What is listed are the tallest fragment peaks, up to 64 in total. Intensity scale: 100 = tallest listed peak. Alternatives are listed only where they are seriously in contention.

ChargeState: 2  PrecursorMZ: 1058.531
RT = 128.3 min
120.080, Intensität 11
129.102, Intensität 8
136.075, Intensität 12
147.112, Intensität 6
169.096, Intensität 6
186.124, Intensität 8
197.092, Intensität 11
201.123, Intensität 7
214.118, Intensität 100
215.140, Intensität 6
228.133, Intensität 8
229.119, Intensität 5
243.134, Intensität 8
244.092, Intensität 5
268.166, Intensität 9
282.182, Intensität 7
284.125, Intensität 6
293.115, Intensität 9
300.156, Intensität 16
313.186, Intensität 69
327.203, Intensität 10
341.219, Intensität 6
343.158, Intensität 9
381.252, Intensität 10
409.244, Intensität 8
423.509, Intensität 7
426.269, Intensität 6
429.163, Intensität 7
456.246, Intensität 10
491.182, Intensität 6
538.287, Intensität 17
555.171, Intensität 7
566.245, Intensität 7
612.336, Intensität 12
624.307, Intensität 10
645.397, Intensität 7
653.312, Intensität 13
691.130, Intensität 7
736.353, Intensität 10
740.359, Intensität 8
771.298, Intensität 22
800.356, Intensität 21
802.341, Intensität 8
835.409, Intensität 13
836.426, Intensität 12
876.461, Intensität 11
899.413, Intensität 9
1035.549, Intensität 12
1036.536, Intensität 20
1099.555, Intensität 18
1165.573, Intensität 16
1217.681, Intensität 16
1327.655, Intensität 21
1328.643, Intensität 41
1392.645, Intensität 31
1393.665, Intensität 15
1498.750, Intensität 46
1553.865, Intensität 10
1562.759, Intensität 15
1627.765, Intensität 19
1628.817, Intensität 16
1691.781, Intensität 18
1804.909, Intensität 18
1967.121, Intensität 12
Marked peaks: 129.102 is y1-H2O | 136.075 is imm(Y) | 147.112 is y1 | 186.124 is a2 | 197.092 is b2-NH3 | 214.118 is b2 | 300.156 is internal IEG | 313.186 is b3 | 327.203 is internal NVI | 409.244 is y3 | 426.269 is b4 | 456.246 is internal NVIE | 491.182 is internal VM(ox)DE | 538.287 is y4 | 555.171 is internal M(ox)DEY | 612.336 is b6 | 653.312 is y5 | 736.353 is y6-CH4SO | 800.356 is y6 | 899.413 is y7
Call: VNVIEGIYESLVM(ox)DEYVK
Confidence: firm, 99%
Mods: oxidation on M13
Formula: C95H150N20O32S
Calculated mass: 2115.0446 Da
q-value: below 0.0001
Observed mass: 2115.047 Da

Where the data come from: The sample was sourced from Staphylococcus aureus. Proteins were proteolysed with trypsin. The experiment used Orbitrap Fusion Lumos as its mass spectrometer.